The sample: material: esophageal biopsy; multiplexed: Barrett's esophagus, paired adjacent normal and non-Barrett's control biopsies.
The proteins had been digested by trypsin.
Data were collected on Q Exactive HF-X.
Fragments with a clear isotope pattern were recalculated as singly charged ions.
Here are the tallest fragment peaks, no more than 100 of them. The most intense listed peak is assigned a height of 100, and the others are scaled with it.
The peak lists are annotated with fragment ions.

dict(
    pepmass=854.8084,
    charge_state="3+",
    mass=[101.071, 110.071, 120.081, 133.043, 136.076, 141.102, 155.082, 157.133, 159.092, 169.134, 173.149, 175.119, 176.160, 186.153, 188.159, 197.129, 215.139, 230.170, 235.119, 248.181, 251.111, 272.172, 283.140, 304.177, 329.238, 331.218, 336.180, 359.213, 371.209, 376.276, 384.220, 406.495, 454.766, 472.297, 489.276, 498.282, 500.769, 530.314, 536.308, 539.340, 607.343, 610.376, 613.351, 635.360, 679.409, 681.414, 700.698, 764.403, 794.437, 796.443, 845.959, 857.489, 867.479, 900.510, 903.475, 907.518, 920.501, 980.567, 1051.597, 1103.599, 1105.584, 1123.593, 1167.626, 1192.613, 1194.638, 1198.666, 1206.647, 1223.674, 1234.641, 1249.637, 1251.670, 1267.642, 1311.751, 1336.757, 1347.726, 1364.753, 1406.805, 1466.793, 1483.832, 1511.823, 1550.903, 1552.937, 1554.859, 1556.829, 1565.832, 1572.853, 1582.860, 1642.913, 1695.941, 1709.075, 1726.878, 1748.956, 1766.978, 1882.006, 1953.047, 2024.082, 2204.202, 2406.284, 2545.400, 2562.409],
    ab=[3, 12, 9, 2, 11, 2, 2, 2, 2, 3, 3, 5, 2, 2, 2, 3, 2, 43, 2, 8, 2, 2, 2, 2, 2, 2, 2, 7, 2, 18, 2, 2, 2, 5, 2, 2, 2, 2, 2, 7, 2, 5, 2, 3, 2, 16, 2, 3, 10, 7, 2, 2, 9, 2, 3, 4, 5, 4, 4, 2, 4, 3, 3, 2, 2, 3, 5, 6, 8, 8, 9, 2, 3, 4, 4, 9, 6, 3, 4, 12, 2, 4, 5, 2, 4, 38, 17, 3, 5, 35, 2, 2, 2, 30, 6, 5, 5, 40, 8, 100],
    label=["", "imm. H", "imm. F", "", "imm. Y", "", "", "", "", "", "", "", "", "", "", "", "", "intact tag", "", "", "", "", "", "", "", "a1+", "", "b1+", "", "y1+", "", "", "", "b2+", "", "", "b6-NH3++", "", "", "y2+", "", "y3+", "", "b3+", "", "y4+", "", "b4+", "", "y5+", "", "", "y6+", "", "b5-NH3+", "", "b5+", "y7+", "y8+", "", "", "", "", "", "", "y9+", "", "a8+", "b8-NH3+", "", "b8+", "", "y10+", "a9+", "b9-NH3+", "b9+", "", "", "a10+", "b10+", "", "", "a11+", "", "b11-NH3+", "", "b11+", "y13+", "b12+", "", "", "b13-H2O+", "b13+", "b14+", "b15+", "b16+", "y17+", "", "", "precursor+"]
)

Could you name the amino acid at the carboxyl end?
K, lysine.

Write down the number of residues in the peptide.
The peptide has 18 residues.

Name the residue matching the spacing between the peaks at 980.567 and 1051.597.
A difference of 71.030 is observed; it matches alanine (A), residue mass 71.037.

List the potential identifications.
[TMT6plex]-ELYERPPHLFAIADAAYK[TMT6plex]
Chance of being right: 0.99